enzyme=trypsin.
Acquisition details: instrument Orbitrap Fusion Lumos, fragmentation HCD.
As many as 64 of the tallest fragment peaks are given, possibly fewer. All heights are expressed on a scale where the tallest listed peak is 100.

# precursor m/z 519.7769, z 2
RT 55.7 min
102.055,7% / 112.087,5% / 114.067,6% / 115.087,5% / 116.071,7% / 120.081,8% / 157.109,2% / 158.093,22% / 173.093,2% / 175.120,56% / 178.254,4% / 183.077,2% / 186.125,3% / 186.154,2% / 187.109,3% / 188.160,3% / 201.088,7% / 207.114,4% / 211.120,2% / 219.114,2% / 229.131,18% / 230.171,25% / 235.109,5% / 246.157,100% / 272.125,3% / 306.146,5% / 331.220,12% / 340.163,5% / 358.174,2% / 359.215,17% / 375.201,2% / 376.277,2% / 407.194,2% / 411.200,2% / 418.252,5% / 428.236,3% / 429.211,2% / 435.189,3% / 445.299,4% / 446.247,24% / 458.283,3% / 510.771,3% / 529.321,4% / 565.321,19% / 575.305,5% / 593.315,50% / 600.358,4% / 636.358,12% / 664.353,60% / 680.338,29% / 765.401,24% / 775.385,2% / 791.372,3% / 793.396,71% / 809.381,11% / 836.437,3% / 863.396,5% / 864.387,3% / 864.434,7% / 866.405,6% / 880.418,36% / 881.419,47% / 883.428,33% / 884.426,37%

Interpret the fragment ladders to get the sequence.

The precursor, m/z 519.7769 with charge state 2+, has neutral mass 1037.539 Da.

Take water plus a proton (19.018) as the start and read the y series from the C-terminus:
y1 175.120: +156.102 = R
y2 246.157: +71.037 = A
y3 375.201: +129.044 = E
y? 680.338: +305.137 = residues not identified by this step
MH+ minus the last y ion: 358.21 = E with the terminal +229.16

b-ion ladder, read starting at the N-terminus, from a single proton (1.007):
b1 359.215: +358.208 = E with the terminal +229.16
b2 446.247: +87.032 = S
b3 593.315: +147.068 = F
b4 664.353: +71.038 = A
b5 793.396: +129.043 = E
b6 864.434: +71.038 = A
From the last b ion up to MH+ less water: 156.10 = R

The matched peptide reads (+229.16)-ESFAEAR and has a calculated mass of 1037.534 Da.

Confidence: 99%
Annotation: 175.120 -> y1+, 246.157 -> y2+, 375.201 -> y3+, 680.338 -> y6+, 359.215 -> b1+, 446.247 -> b2+, 593.315 -> b3+, 664.353 -> b4+, 793.396 -> b5+, 864.434 -> b6+, 157.109 -> y1-H2O+, 158.093 -> y1-NH3+, 229.131 -> y2-NH3+, 358.174 -> y3-NH3+, 429.211 -> y4-NH3+, 428.236 -> b2-H2O+, 575.305 -> b3-H2O+, 775.385 -> b5-H2O+, 331.220 -> a1+, 418.252 -> a2+, 565.321 -> a3+, 636.358 -> a4+, 765.401 -> a5+, 836.437 -> a6+, 510.771 -> prec-H2O++, 173.093 -> internal AE-CO, 183.077 -> internal AE-H2O, 201.088 -> internal AE, 207.114 -> internal SF-CO, 219.114 -> internal FA, 235.109 -> internal SF, 272.125 -> internal AEA, 306.146 -> internal SFA, 435.189 -> internal SFAE, 102.055 -> imm. E, 112.087 -> imm. R-NH3, 120.081 -> imm. F, 230.171 -> whole tag